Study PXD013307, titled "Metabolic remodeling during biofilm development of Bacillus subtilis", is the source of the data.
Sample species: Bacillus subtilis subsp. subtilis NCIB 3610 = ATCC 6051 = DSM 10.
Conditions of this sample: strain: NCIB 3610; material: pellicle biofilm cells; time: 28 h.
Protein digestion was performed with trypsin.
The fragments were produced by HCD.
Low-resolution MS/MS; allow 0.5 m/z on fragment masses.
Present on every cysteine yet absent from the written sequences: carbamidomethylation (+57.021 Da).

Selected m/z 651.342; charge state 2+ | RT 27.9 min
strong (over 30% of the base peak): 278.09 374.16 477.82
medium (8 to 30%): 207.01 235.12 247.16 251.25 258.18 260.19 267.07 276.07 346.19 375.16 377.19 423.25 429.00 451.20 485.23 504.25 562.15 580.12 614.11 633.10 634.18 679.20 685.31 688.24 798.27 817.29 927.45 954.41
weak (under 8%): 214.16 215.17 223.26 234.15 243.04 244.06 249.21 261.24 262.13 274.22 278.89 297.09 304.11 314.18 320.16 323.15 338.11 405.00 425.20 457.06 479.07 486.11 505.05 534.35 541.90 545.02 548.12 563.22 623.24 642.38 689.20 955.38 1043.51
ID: AYIHEAIEVEK [99%]
Mods: none
Molecular formula: C59H92N14O19
Theoretical neutral mass: 1300.6663 Da
Bonds covered: 8 of 10
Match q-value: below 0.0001
Protein match: Uncharacterized protein YdeI (ydeI, P96666)
Stretches of unproven order: A1-Y2, E10-K11
Fragment annotation: 276.07 (y2), 504.25 (y4), 688.24 (y6), 817.29 (y7), 954.41 (y8), 477.82 (y8^2), 534.35 (y9^2), 235.12 (b2), 485.23 (b4), 614.11 (b5), 685.31 (b6), 798.27 (b7), 927.45 (b8), 207.01 (a2), 320.16 (a3), 457.06 (a4), 642.38 (precursor-H2O^2), 689.20 (y6+i), 955.38 (y8+i)